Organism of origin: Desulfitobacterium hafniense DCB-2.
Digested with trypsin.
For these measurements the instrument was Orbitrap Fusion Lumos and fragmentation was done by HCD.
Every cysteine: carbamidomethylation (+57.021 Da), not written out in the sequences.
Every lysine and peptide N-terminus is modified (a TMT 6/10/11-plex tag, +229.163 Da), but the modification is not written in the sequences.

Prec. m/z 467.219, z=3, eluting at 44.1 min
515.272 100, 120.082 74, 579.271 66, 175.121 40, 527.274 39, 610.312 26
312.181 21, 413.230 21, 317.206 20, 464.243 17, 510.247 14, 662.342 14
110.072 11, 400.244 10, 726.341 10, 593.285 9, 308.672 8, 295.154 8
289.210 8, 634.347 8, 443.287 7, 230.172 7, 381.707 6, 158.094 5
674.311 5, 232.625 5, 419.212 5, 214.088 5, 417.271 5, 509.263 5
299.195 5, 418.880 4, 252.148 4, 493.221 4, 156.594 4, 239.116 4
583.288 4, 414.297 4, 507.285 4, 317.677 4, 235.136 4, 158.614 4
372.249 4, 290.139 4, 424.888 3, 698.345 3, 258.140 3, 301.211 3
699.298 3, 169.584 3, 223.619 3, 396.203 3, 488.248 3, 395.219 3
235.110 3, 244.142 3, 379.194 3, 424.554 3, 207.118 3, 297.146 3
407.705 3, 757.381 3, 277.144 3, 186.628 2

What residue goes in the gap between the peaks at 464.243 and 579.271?
The difference is 115.028, which corresponds to aspartate (D), residue mass 115.027.

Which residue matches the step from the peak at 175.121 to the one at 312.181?
The step is 137.060; histidine (H) has residue mass 137.059 and matches it.

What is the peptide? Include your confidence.
SM(+15.99)DFM(+15.99)NTHR
Estimated confidence: confident, 99%

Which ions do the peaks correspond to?
y1 175.121 | y2 312.181 | y2(2+) 156.594 | y3 413.230 | y3(2+) 207.118 | y4 527.274 | y5 674.311 | b1 317.206 | b2 464.243 | b3 579.271 | b4 726.341 | y1-NH3 158.094 | y2-NH3 295.154 | y3-H2O 395.219 | y3-NH3 396.203 | y4-H2O 509.263 | y4-NH3 510.247 | y5-CH4SO 610.312 | y6-CH4SO 757.381 | b2-CH4SO 400.244 | b3-CH4SO 515.272 | b4-CH4SO 662.342 | a1 289.210 | a4 698.345 | internal TH 239.116 | imm. H 110.072 | imm. F 120.082 | tag ion 230.172